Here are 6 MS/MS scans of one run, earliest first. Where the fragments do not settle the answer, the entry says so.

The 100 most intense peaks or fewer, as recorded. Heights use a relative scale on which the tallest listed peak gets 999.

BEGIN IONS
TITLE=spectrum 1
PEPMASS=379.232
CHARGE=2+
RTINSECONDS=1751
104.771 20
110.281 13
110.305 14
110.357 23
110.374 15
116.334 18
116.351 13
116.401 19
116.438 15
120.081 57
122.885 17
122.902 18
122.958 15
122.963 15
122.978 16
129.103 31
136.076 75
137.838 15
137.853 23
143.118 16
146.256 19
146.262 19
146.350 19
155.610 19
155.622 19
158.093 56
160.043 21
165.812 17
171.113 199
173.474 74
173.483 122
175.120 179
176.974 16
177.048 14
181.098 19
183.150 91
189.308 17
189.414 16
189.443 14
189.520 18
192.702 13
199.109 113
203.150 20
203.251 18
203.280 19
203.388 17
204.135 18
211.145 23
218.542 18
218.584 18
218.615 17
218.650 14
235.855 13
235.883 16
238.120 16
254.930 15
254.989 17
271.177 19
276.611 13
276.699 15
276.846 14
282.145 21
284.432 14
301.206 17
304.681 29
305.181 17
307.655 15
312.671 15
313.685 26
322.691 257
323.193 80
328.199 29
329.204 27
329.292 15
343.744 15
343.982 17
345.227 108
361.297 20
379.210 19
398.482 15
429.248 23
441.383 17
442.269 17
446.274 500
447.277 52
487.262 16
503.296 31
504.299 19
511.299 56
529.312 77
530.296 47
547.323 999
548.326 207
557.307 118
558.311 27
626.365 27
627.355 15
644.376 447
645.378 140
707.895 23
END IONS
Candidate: LPTTGLR
Est. probability: 0.90
PTMs: none
Elemental formula: C33H60N10O10
Bonds covered: 5 of 6
From protein: NAD-dependent epimerase/dehydratase family protein (DVU_3356, Q725R8)
Order taken from the database: G5-L6
Peak labels: 175.120 (y1), 345.227 (y3), 446.274 (y4), 547.323 (y5), 644.376 (y6), 322.691 (y6^2+), 211.145 (b2), 158.093 (y1-NH3), 271.177 (y2-NH3), 328.199 (y3-NH3), 429.248 (y4-NH3), 529.312 (y5-H2O), 530.296 (y5-NH3), 626.365 (y6-H2O), 627.355 (y6-NH3), 313.685 (y6-H2O^2+), 183.150 (a2), 143.118 (int(GL-CO)), 171.113 (int(GL)), 181.098 (int(PT-H2O)), 199.109 (int(PT)), 323.193 (y6^2+ isotope), 447.277 (y4 isotope), 548.326 (y5 isotope), 645.378 (y6 isotope)

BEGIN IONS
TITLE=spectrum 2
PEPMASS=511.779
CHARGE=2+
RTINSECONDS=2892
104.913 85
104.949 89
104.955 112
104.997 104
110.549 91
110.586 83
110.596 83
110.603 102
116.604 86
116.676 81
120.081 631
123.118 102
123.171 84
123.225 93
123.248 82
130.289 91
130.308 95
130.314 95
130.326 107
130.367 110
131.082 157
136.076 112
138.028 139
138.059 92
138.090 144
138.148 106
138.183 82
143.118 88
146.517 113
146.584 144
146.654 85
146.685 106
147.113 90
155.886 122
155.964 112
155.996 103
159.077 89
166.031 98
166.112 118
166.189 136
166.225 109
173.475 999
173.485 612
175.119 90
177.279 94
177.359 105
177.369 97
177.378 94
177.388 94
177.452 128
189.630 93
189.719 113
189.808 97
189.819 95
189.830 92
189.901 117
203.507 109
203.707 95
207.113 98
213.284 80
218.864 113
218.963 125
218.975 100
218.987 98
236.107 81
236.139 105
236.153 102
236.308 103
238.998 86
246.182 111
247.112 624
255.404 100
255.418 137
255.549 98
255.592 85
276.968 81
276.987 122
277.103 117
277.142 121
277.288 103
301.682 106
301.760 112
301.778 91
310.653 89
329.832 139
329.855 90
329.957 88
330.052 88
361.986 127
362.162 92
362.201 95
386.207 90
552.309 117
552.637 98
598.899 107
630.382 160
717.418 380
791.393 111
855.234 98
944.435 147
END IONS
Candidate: GTFSGDVLVK
Est. probability: 0.60
Peak labels: 147.113 (y1), 246.182 (y2), 630.382 (y6), 717.418 (y7), 159.077 (b2), 131.082 (a2), 120.081 (imm F)

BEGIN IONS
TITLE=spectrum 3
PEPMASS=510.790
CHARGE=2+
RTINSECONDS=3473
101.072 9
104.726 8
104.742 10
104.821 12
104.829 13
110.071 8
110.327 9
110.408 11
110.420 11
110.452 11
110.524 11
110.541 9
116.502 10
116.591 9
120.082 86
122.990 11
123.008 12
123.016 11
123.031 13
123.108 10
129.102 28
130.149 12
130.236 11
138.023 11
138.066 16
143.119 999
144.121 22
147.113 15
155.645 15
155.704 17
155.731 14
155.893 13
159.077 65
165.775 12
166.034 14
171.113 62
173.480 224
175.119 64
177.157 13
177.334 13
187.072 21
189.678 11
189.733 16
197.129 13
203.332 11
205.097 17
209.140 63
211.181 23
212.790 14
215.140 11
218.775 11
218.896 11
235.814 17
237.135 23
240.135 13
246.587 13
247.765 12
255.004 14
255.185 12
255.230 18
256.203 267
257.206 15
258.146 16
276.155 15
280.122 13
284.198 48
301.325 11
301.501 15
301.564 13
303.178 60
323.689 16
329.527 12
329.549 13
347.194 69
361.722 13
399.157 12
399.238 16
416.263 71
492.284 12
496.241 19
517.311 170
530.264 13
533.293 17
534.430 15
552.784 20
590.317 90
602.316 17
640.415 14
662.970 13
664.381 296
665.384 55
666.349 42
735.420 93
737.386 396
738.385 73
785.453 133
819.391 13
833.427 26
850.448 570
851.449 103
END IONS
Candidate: GINAFTLGAR as its M+1 isotope
Est. probability: 0.75
Peak labels: 175.119 (y1), 303.178 (y3), 416.263 (y4), 517.311 (y5), 664.381 (y6), 735.420 (y7), 171.113 (b2), 399.238 (y4-NH3), 323.689 (y6-H2O^2+), 143.119 (a2), 197.129 (int(TL-H2O)), 215.140 (int(TL)), 120.082 (imm F), 144.121 (a2 isotope), 665.384 (y6 isotope)

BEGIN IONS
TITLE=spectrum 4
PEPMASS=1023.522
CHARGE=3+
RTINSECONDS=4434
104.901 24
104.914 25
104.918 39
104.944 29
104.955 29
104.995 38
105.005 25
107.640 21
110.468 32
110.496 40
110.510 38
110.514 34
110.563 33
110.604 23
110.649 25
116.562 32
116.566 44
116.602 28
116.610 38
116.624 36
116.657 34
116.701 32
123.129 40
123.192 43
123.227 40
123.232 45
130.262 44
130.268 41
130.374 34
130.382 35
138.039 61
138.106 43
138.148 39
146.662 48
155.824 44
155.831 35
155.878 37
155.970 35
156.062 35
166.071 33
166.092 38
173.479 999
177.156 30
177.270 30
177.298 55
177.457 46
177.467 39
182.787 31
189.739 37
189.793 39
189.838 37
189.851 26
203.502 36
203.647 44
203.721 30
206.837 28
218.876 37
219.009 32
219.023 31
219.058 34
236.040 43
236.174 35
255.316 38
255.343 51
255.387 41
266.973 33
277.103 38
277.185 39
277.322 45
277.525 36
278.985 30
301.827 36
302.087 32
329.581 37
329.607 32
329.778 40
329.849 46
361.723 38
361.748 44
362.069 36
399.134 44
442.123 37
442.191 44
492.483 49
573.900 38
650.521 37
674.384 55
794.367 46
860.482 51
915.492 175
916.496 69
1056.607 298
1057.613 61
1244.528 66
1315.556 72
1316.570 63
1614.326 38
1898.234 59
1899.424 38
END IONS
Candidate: VRETLSTQPAESQAEQEQPVSVDVATLR
Est. probability: 0.60
Peak labels: 674.384 (y6), 860.482 (y8), 1056.607 (y10), 915.492 (b8), 916.496 (b8 isotope), 1057.613 (y10 isotope)

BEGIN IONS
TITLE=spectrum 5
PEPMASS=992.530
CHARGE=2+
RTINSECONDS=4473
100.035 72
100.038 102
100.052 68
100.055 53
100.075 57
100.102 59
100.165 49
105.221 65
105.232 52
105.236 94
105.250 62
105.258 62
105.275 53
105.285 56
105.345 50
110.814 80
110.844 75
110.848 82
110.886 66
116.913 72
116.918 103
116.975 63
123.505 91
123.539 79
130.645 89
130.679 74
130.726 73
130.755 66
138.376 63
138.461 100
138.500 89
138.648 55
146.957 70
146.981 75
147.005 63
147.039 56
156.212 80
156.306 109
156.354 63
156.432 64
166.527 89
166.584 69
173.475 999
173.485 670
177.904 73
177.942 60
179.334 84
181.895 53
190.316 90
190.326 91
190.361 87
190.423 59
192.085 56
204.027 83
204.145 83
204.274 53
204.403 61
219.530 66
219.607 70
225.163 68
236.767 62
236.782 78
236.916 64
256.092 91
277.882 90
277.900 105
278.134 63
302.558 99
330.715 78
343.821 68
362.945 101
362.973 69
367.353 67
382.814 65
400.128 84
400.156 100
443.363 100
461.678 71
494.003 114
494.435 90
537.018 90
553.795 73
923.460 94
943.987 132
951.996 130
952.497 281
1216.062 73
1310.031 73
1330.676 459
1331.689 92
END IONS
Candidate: VVVGLADPNPVASGGAEYLR
Est. probability: 0.60
Peak labels: 923.460 (y9), 1330.676 (y13), 1331.689 (y13 isotope)

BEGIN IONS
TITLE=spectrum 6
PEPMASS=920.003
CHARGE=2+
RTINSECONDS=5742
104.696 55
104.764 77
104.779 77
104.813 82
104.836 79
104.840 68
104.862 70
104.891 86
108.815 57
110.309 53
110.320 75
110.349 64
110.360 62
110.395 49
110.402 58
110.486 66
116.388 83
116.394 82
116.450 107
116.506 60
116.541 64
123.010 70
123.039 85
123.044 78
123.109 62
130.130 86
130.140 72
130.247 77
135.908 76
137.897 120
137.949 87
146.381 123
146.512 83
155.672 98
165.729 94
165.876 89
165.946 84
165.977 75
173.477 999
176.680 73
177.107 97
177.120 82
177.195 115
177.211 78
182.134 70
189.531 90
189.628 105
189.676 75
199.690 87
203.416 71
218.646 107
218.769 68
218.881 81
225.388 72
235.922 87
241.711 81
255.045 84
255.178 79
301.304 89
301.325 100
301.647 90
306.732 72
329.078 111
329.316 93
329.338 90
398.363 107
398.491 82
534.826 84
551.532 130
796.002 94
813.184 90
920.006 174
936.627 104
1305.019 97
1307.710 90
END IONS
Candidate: ISMSIPLFFTAVRNSR
Est. probability: 0.60
Peak labels: 1307.710 (b12), 920.006 (precursor^2+)

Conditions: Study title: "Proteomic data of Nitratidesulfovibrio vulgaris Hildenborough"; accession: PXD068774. The biological source of the sample is Nitratidesulfovibrio vulgaris str. Hildenborough. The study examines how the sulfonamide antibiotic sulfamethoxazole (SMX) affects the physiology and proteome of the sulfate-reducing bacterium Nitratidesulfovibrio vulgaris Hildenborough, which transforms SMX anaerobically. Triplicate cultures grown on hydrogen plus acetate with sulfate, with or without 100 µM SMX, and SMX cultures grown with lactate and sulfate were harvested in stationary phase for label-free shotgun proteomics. Recorded for this sample: strain: Hildenborough DSM 644; material: whole cell pellet; treatment: no sulfamethoxazole; dose: 0 µM; medium: hydrogen, acetate, sulfate; time: day 31, late stationary phase; extract: tryptic digest of crude extract. The peptides result from digestion with trypsin. Setup: Orbitrap Fusion, HCD.